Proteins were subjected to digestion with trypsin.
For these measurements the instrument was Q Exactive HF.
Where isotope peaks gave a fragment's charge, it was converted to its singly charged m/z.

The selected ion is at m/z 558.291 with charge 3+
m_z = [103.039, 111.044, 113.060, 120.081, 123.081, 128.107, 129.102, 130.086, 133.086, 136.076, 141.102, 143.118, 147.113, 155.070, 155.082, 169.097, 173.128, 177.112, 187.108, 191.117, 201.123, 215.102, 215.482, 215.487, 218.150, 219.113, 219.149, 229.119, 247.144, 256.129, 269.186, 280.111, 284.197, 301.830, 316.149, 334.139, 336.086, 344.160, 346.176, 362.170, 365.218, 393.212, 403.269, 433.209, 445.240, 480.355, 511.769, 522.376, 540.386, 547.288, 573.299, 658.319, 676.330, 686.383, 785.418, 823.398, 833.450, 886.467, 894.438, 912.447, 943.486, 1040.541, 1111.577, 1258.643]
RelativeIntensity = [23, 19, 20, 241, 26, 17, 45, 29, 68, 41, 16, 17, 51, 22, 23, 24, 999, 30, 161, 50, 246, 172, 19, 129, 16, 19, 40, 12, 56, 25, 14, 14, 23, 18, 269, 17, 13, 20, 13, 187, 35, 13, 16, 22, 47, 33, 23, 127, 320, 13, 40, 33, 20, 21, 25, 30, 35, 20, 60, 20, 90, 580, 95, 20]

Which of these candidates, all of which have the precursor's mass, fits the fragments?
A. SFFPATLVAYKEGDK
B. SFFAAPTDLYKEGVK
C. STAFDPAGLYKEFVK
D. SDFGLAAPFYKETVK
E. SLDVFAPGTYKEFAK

Select E (SLDVFAPGTYKEFAK). Matched b and y ion counts: 1 for A, 1 for B, 1 for C, 1 for D and 12 for E.

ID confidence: 0.99
Interpreted peaks: 120.08 -> F immonium, 129.10 -> y1-H2O, 130.09 -> y1-NH3, 136.08 -> Y immonium, 141.10 -> internal AP-CO, 147.11 -> y1, 155.08 -> internal PG, 169.10 -> internal AP, 173.13 -> a2, 187.11 -> internal DV-CO, 191.12 -> internal FA-CO, 201.12 -> b2, 215.10 -> internal DV, 218.15 -> y2, 219.11 -> internal FA, 219.15 -> internal VF-CO, 229.12 -> internal LD, 247.14 -> internal VF, 256.13 -> internal PGT, 316.15 -> b3, 362.17 -> internal DVF, 365.22 -> y3, 393.21 -> y6^2, 433.21 -> internal DVFA, 511.77 -> y9-H2O^2, 547.29 -> y10-H2O^2, 676.33 -> internal PGTYKE, 785.42 -> y6, 886.47 -> y7, 943.49 -> y8, 1040.54 -> y9, 1111.58 -> y10, 1258.64 -> y11